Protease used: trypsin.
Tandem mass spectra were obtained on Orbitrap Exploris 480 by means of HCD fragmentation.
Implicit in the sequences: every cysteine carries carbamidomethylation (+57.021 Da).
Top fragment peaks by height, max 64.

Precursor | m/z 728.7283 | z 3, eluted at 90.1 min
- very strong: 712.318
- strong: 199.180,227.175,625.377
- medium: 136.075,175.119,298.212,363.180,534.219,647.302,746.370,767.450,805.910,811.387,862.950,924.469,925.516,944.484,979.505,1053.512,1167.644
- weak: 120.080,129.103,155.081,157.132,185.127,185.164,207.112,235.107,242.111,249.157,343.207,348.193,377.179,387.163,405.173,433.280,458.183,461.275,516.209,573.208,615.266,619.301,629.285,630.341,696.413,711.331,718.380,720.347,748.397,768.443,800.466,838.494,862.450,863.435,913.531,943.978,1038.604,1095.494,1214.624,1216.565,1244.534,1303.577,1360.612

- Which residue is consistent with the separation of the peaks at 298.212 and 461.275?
  The step is 163.063; tyrosine (Y) has residue mass 163.063 and matches it.

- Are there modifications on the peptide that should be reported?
  None to report.

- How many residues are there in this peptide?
  21 residues in total.

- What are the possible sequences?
  * LLAYIDNDVEISAAAPGKPAR | near certain, 99%

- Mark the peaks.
  175.119 y(1) | 343.207 y(3) | 625.377 y(6) | 696.413 y(7) | 767.450 y(8) | 838.494 y(9) | 925.516 y(10) | 1038.604 y(11) | 1167.644 y(12) | 748.397 y(15)^2 | 805.910 y(16)^2 | 862.450 y(17)^2 | 943.978 y(18)^2 | 979.505 y(19)^2 | 227.175 b(2) | 298.212 b(3) | 461.275 b(4) | 199.180 a(2) | 433.280 a(4) | 155.081 int(PG) | 157.132 int(LA-CO) | 185.127 int(LA) | 207.112 int(AY-CO) | 235.107 int(AY) | 348.193 int(LAY) | 136.075 Imm-Y | 862.950 y(17)^2+i | 944.484 y(18)^2+i

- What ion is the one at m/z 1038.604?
  m/z 1038.604, ion y(11), the last 11 residues (ISAAAPGKPAR), charge 1+.

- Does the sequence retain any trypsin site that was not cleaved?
  Missed sites: 0.

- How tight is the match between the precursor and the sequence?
  Compared with the calculated m/z (728.7268), the error amounts to +2.0 ppm.